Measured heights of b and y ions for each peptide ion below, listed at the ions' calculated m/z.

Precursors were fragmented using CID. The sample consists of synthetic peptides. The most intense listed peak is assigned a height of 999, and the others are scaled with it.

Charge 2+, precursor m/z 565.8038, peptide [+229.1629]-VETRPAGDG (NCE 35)
329.239	50	b(1)
358.219	60	b(4)++
416.178	80	y(5)
442.264	20	b(6)++
458.281	190	b(2)
470.774	90	b(7)++
528.288	999	b(8)++
559.329	20	b(3)
673.326	200	y(7)
715.430	40	b(4)
802.369	70	y(8)
940.541	10	b(7)

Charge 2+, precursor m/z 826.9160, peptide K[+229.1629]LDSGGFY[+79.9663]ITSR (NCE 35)
262.151	20	y(2)
363.199	50	y(3)
467.763	10	b(7)++
471.349	240	b(2)
476.283	30	y(4)
586.376	999	b(3)
589.278	50	b(8)++
591.745	20	y(10)++
645.820	30	b(9)++
673.408	70	b(4)
696.344	30	b(10)++
719.312	70	y(5)
730.430	100	b(5)
739.860	50	b(11)++
787.451	919	b(6)
866.381	20	y(6)
923.402	160	y(7)
934.520	80	b(7)
980.424	120	y(8)
1067.456	989	y(9)
1177.549	70	b(8)
1182.483	190	y(10)
1290.633	70	b(9)
1295.567	20	y(11)
1478.713	60	b(11)

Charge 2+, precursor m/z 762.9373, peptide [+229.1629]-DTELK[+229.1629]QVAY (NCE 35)
345.197	80	b(1)
446.245	20	b(2)
523.318	180	b(5)++
575.287	130	b(3)
587.348	769	b(6)++
636.882	999	b(7)++
672.400	869	b(8)++
688.371	60	b(4)
837.503	80	y(5)
950.587	120	y(6)
1045.629	40	b(5)
1079.630	40	y(7)
1173.688	10	b(6)
1180.677	120	y(8)

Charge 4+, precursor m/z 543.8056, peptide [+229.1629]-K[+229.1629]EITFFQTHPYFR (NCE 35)
175.119	30	y(1)
291.655	90	y(4)++
294.218	10	b(1)++
322.187	30	y(2)
358.739	70	b(2)++
360.185	60	y(5)++
410.709	20	y(6)++
415.281	40	b(3)++
448.556	10	y(10)+++
465.805	140	b(4)++
474.738	20	y(7)++
485.251	160	y(3)
486.251	50	y(11)+++
529.265	80	y(12)+++
530.973	180	b(9)+++
548.272	20	y(8)++
563.324	10	b(10)+++
582.303	999	y(4)
587.428	20	b(1)
612.873	290	b(6)++
617.678	30	b(11)+++
621.806	80	y(9)++
666.701	120	b(12)+++
672.330	290	y(10)++
676.903	569	b(7)++
716.471	20	b(2)
719.362	190	y(5)
727.426	330	b(8)++
728.872	60	y(11)++
795.956	50	b(9)++
820.410	60	y(6)
930.602	50	b(4)
948.469	10	y(7)